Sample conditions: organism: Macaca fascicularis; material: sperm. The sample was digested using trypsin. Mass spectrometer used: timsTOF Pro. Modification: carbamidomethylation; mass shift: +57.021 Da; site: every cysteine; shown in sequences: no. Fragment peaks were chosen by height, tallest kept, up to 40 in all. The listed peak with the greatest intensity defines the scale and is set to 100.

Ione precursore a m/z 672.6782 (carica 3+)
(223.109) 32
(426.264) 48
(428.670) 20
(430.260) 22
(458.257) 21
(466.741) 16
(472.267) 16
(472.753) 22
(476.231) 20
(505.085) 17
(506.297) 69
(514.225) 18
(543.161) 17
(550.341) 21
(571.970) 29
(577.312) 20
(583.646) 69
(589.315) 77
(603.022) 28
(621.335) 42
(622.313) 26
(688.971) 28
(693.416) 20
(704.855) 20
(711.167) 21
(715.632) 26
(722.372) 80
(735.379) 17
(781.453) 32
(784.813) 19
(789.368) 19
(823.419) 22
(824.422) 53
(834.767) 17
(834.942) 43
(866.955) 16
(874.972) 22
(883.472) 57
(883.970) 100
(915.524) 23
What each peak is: {"y4": 506.297, "y5 +D": 621.335, "y6 +T": 722.372, "y7 +T": 823.419, "y11++": 622.313, "y15++": 834.942, "y16++ +P": 883.472, "y16+++": 589.315, "b9++": 472.267, "y16-NH3++": 874.972, "a2": 223.109, "int(PSLK)": 426.264, "y16++ isotope": 883.970}
Likeliest peptide: SYPSLKPLGSYTTDFLAR
Estimated probability: 0.90
Modified residues: none | Calculated monoisotopic mass: 2015.0364 Da | Explained intensity: 49% | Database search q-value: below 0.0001 | Measured neutral mass: 2015.013 Da